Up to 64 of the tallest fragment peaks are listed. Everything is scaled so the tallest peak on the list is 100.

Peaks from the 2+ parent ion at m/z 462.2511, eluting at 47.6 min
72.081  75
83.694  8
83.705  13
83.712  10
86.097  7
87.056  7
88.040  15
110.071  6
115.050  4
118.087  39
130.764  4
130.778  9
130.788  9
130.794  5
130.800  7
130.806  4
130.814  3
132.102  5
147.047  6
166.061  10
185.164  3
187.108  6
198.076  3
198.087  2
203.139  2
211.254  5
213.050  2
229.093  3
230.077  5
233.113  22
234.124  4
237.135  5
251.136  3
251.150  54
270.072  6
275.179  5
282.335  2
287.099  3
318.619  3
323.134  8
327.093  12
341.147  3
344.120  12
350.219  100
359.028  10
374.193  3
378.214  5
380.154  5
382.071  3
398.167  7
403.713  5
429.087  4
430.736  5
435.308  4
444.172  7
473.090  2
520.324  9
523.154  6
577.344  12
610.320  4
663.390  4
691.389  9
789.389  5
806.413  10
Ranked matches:
1. IHVIGGNDV, firm, 99%
Theoretical neutral mass: 922.4872 Da | Error: +0.5 ppm | Explained intensity: 65% | Cleavages seen: 6 of 8 | Measured neutral mass: 922.488 Da | Order not fixed by the main ion series: I1-H2, I4-G5
Peak identities: 72.08 (imm V), 86.10 (imm L/I), 87.06 (imm N), 88.04 (imm D), 110.07 (imm H), 115.05 (internal GG), 118.09 (y1+), 229.09 (internal GGN), 230.08 (internal ND), 233.11 (y2+), 237.14 (internal HV), 251.15 (b2+), 287.10 (internal GND), 344.12 (internal GGND), 350.22 (b3+), 403.71 (b8++), 444.17 (y5-NH3+), 520.32 (b5+), 577.34 (b6+), 663.39 (a7+), 691.39 (b7+), 789.39 (b8-NH3+), 806.41 (b8+)

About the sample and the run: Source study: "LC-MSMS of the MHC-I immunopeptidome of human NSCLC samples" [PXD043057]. The sample is from Homo sapiens. Recorded for this sample: material: lung tumor tissue; clinical group: non-small cell lung carcinoma; extract: MHC class I immunoprecipitation (W6/32), eluted peptides. The spectra come from peptides that were not subjected to protease digestion. MS/MS acquired on orbitrap.